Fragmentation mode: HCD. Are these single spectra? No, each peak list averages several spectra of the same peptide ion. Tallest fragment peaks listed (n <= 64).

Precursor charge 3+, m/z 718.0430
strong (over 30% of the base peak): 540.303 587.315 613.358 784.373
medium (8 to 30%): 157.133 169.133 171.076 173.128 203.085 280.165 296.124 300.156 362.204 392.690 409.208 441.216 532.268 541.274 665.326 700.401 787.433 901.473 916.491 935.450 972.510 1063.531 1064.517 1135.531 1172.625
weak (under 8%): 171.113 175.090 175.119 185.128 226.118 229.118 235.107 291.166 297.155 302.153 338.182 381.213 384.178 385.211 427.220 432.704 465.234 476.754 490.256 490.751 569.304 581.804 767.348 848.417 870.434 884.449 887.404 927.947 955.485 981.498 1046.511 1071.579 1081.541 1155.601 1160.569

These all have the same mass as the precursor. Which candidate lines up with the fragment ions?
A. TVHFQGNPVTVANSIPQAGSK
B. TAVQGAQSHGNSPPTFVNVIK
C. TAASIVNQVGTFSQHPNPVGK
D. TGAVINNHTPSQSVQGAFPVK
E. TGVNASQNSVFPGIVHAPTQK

A, peptide TVHFQGNPVTVANSIPQAGSK. b and y ions matched in the spectrum: 16 for A, 1 for B, 1 for C, 0 for D and 0 for E.

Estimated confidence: 99%
Fragment assignments: 171.113 int VA, 173.128 a2+, 226.118 int PQ, 291.166 y3+, 297.155 int PQA, 338.182 b3+, 362.204 y4+, 384.178 b7-NH3++, 385.211 y8-H2O++, 392.690 b7++, 432.704 b8-NH3++, 441.216 b8++, 490.751 b9++, 532.268 b10-H2O++, 541.274 b10++, 569.304 y6-H2O+, 581.804 b11-H2O++, 587.315 y6+, 700.401 y7+, 767.348 b7-NH3+, 784.373 b7+, 787.433 y8+, 884.449 y9-NH3+, 901.473 y9+, 955.485 y10-NH3+, 972.510 y10+, 1063.531 b10-H2O+, 1064.517 b10-NH3+, 1071.579 y11+, 1081.541 b10+, 1155.601 y12-NH3+, 1172.625 y12+